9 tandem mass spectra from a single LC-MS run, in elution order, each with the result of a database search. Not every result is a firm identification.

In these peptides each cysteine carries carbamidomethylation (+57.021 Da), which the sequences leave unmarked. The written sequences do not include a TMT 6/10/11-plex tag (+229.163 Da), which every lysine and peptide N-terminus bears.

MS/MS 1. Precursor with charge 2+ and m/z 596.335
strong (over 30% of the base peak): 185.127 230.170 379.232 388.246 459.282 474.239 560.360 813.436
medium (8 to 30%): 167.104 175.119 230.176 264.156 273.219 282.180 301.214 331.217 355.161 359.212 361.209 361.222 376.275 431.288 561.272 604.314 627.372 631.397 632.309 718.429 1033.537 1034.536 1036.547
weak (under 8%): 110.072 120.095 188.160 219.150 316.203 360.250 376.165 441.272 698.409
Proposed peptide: EDSAPSK (prob. 98%)
Intensity explained: 31% | From protein: Splicing factor 3A subunit 1 (SF3A1, Q15459) | Order not shown by the fragments: P5-S6
Ion assignments: 376.275 = y(1); 560.360 = y(3); 631.397 = y(4); 316.203 = y(4)(2+); 718.429 = y(5); 359.212 = b(1); 474.239 = b(2); 561.272 = b(3); 632.309 = b(4); 331.217 = a(1); 604.314 = a(4); 230.170 = cleaved tag

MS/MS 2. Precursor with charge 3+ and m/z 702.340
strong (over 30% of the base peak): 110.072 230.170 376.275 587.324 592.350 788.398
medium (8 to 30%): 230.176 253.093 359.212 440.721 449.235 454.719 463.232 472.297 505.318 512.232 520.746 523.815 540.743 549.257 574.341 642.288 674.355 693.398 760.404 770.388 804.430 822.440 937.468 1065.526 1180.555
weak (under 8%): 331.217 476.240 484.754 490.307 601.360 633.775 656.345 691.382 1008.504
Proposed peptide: ELN[+0.9840]SNHDGADETSEK (prob. 99%)
Intensity explained: 90% | From protein: Isoform 2 of Protein SET (SET, Q01105-2) | Order not shown by the fragments: none
Ion assignments: 376.275 = y(1); 505.318 = y(2); 592.350 = y(3); 693.398 = y(4); 822.440 = y(5); 937.468 = y(6); 1008.504 = y(7); 1065.526 = y(8); 1180.555 = y(9); 359.212 = b(1); 472.297 = b(2); 587.324 = b(3); 674.355 = b(4); 788.398 = b(5); 463.232 = b(6)(2+); 520.746 = b(7)(2+); 549.257 = b(8)(2+); 642.288 = b(10)(2+); 574.341 = y(3)-18; 804.430 = y(5)-18; 656.345 = b(4)-18; 770.388 = b(5)-18; 454.719 = b(6)-17(2+); 512.232 = b(7)-17(2+); 540.743 = b(8)-17(2+); 633.775 = b(10)-17(2+); 331.217 = a(1); 760.404 = a(5); 253.093 = int(HD); 110.072 = H immonium; 230.170 = cleaved tag

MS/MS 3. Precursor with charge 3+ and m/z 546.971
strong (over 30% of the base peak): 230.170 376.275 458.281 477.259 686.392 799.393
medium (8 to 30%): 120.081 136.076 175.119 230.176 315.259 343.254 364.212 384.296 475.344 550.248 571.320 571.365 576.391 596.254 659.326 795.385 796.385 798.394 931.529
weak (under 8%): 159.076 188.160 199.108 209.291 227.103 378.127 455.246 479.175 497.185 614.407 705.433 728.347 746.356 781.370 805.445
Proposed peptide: IDIDPEETVK plus a sodium ion in place of a proton (+21.982 Da), site not determined (prob. 90%)
From protein: UV excision repair protein RAD23 homolog B (RAD23B, P54727)
Ion assignments: 376.275 = y(1); 475.344 = y(2); 576.391 = y(3); 364.212 = y(4)(2+); 477.259 = y(6)(2+); 343.254 = b(1); 458.281 = b(2); 571.365 = b(3); 686.392 = b(4); 315.259 = a(1); 199.108 = int(PE-28); 227.103 = int(PE); 378.127 = int(PEE[+21.9819]); 479.175 = int(PEE[+21.9819]T); 230.170 = cleaved tag

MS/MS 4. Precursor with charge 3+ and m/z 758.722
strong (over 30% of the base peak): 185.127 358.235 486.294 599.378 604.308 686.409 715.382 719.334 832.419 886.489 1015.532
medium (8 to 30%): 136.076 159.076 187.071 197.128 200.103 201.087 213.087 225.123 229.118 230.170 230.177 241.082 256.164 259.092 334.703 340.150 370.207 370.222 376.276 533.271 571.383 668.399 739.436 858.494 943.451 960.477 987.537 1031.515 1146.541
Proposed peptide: AGQLSQGAAEEDHGCRK picked at isotope +2 (prob. 65%)
Ion assignments: 376.276 = y(1); 886.489 = y(5); 358.235 = b(2); 486.294 = b(3); 599.378 = b(4); 686.409 = b(5); 668.399 = b(5)-18; 571.383 = a(4); 200.103 = int(GAA); 230.170 = cleaved tag

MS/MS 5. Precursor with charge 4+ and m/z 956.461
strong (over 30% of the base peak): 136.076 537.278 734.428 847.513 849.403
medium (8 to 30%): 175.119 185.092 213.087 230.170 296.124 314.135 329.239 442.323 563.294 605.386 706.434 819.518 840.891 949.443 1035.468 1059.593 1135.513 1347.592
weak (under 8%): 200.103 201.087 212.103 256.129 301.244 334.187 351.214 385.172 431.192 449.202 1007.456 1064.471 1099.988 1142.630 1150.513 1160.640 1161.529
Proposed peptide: VLYEIPDTYAQTEGDAEPPRPDAGGPNSDFNTR picked at isotope +1 (prob. 99%)
Intensity explained: 95% | From protein: Proline-rich protein 15-like protein (PRR15L, Q9BU68) | Order not shown by the fragments: P6-D7, Y9-Q11, G14-D15, A16-E17, P18-R20, P21-D22, G25-D29, F30-T32
Ion assignments: 175.119 = y(1); 537.278 = y(4); 1007.456 = y(9); 1064.471 = y(10); 1135.513 = y(11); 1347.592 = y(13); 849.403 = y(16)(2+); 949.443 = y(18)(2+); 1035.468 = y(20)(2+); 1099.988 = y(21)(2+); 1150.513 = y(22)(2+); 329.239 = b(1); 442.323 = b(2); 605.386 = b(3); 734.428 = b(4); 847.513 = b(5); 1059.593 = b(7); 1160.640 = b(8); 840.891 = y(16)-17(2+); 1142.630 = b(8)-18; 301.244 = a(1); 706.434 = a(4); 819.518 = a(5); 185.092 = int(PD-28); 200.103 = int(AQ); 201.087 = int(AE); 212.103 = int(PN); 213.087 = int(PD); 296.124 = int(PDT-18); 314.135 = int(PDT); 351.214 = int(PPR); 563.294 = int(PPRPD); 136.076 = Y immonium; 230.170 = cleaved tag

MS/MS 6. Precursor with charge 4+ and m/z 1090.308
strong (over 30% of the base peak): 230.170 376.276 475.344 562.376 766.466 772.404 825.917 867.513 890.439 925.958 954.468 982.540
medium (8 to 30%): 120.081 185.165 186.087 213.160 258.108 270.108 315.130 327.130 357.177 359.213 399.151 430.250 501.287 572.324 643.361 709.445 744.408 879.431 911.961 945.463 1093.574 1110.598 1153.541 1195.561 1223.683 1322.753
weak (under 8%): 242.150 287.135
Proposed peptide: EAAAAEPPRENGLDEAGPGDETTGQEVIVIQDTGFSVK picked at isotope +2 (prob. 98%)
Intensity explained: 98% | From protein: Clustered mitochondria protein homolog (CLUH, O75153) | Order not shown by the fragments: P7-D14, P18-E21, T22-I28
Ion assignments: 376.276 = y(1); 475.344 = y(2); 562.376 = y(3); 709.445 = y(4); 766.466 = y(5); 867.513 = y(6); 982.540 = y(7); 1110.598 = y(8); 1223.683 = y(9); 1322.753 = y(10); 359.213 = b(1); 430.250 = b(2); 501.287 = b(3); 572.324 = b(4); 643.361 = b(5); 772.404 = b(6); 825.917 = b(14)(2+); 890.439 = b(15)(2+); 925.958 = b(16)(2+); 954.468 = b(17)(2+); 1153.541 = b(21)(2+); 1093.574 = y(8)-17; 945.463 = b(17)-18(2+); 1195.561 = b(22)-17(2+); 744.408 = a(6); 185.165 = int(VI-28); 186.087 = int(GQ); 213.160 = int(VI); 242.150 = int(IQ); 258.108 = int(QE); 270.108 = int(PGD); 287.135 = int(TGQ); 315.130 = int(GQE); 327.130 = int(GPGD); 357.177 = int(QEV); 399.151 = int(PGDE); 120.081 = F immonium; 230.170 = cleaved tag

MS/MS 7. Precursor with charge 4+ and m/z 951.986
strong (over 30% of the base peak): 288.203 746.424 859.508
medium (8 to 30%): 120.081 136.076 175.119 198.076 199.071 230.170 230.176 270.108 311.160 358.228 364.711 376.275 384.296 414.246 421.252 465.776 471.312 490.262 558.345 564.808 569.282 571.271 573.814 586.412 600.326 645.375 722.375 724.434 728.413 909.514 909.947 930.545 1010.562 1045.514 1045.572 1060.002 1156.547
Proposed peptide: QISSTLADTAVAAQVNGEPYDLERPLETDSDLR picked at isotope +1 (prob. 90%)
Intensity explained: 53% | From protein: Threonine--tRNA ligase, mitochondrial (TARS2, Q9BW92) | Order not shown by the fragments: T9-V15, N16-E18, P19-D21, L22-R24, P25-D29, S30-D31
Ion assignments: 175.119 = y(1); 288.203 = y(2); 490.262 = y(4); 1045.514 = y(9); 722.375 = y(12)(2+); 909.947 = y(15)(2+); 1060.002 = y(18)(2+); 358.228 = b(1); 471.312 = b(2); 558.345 = b(3); 645.375 = b(4); 746.424 = b(5); 859.508 = b(6); 930.545 = b(7); 1045.572 = b(8); 728.413 = b(5)-18; 136.076 = Y immonium; 230.170 = cleaved tag

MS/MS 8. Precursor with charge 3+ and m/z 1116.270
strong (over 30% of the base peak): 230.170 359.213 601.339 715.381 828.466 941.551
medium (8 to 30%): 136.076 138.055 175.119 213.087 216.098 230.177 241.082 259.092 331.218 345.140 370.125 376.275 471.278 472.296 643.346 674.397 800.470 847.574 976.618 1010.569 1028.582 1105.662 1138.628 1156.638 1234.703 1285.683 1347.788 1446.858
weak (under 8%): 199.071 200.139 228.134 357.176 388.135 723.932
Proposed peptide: ELENLLSQEEEENIVLEEENKK picked at isotope +1 (prob. 99%)
Intensity explained: 92% | From protein: Golgin subfamily B member 1 (GOLGB1, Q14789) | Order not shown by the fragments: E10-I14, N20-K21
Ion assignments: 376.275 = y(1); 847.574 = y(3); 976.618 = y(4); 1105.662 = y(5); 1234.703 = y(6); 1347.788 = y(7); 674.397 = y(7)(2+); 1446.858 = y(8); 723.932 = y(8)(2+); 359.213 = b(1); 472.296 = b(2); 601.339 = b(3); 715.381 = b(4); 828.466 = b(5); 941.551 = b(6); 1028.582 = b(7); 1156.638 = b(8); 1285.683 = b(9); 1010.569 = b(7)-18; 1138.628 = b(8)-18; 331.218 = a(1); 800.470 = a(5); 200.139 = int(NL-28); 216.098 = int(SQ); 228.134 = int(NL); 241.082 = int(EE-18); 259.092 = int(EE); 345.140 = int(SQE); 357.176 = int(LEN); 370.125 = int(EEE-18); 388.135 = int(EEE); 230.170 = cleaved tag

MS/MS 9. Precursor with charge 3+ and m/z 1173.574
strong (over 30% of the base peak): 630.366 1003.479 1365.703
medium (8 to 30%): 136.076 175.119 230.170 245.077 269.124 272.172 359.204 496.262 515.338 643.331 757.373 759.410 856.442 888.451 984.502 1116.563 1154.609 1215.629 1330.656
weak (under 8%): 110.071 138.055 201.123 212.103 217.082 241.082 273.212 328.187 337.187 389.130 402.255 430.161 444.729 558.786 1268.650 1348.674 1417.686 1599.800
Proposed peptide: ATLDEEDLVDSLSEGDAYPNGLQVNFHSPR picked at isotope +1 (prob. 99%)
Intensity explained: 94% | From protein: Endothelin-converting enzyme 1 (ECE1, P42892) | Order not shown by the fragments: A1-T2, L12-D16, A17-Y18, G21-L22
Ion assignments: 175.119 = y(1); 272.172 = y(2); 359.204 = y(3); 496.262 = y(4); 643.331 = y(5); 757.373 = y(6); 856.442 = y(7); 984.502 = y(8); 1154.609 = y(10); 1268.650 = y(11); 1365.703 = y(12); 1599.800 = y(14); 402.255 = b(2); 515.338 = b(3); 630.366 = b(4); 759.410 = b(5); 888.451 = b(6); 1003.479 = b(7); 1116.563 = b(8); 1215.629 = b(9); 1330.656 = b(10); 1417.686 = b(11); 1348.674 = y(12)-17; 273.212 = a(1); 201.123 = int(SL); 212.103 = int(PN); 217.082 = int(SE); 245.077 = int(DE); 269.124 = int(PNG); 328.187 = int(DLV); 389.130 = int(SEGD); 110.071 = H immonium; 136.076 = Y immonium; 230.170 = cleaved tag

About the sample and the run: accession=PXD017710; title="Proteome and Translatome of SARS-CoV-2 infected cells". organism=Homo sapiens. The sample: run type: fraction series; material: cells; fraction: 2. Enzymatic digestion was performed using trypsin. The mass spectrometer used was Q Exactive HF, with HCD as the fragmentation method.